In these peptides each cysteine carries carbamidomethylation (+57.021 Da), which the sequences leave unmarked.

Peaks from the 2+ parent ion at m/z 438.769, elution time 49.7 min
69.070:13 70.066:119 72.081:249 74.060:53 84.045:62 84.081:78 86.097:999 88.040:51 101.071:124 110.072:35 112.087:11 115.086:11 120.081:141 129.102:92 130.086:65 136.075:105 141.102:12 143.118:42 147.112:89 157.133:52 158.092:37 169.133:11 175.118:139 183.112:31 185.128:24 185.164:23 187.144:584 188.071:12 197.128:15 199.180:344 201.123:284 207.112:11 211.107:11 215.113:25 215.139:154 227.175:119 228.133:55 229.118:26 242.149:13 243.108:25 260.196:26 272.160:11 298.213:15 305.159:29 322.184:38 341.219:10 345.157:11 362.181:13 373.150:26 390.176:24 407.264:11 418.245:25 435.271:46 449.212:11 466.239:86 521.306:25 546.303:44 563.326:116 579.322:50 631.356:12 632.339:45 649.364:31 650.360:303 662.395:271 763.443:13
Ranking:
1. LIAISFGR: high, 90%
2. TLVQLFR: very low, 5%
More than one peptide fits the precursor and some of the fragments.
Modifications: none
Molecular formula: C41H69N11O10
Species: Phaeodactylum tricornutum
Annotated peaks (top candidate): L/I immonium = 86.097, a2 = 199.180, y6 = 650.360, internal IS = 201.123, F immonium = 120.081, y1 = 175.118, b2 = 227.175, y4 = 466.239, internal IA-CO = 157.133, y5 = 579.322, y1-NH3 = 158.092, internal IS-H2O = 183.112, y2-NH3 = 215.113, internal IA = 185.128, b3 = 298.213, y3-NH3 = 362.181, y7 = 763.443, R-NH3 immonium = 112.087, y4-NH3 = 449.212, internal AIS = 272.160

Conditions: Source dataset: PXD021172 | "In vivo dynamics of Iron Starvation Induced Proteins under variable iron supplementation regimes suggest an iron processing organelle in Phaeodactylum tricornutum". Sample species: Phaeodactylum tricornutum. Digestion of the proteins employed trypsin. What were the spectra measured on? Q Exactive Plus.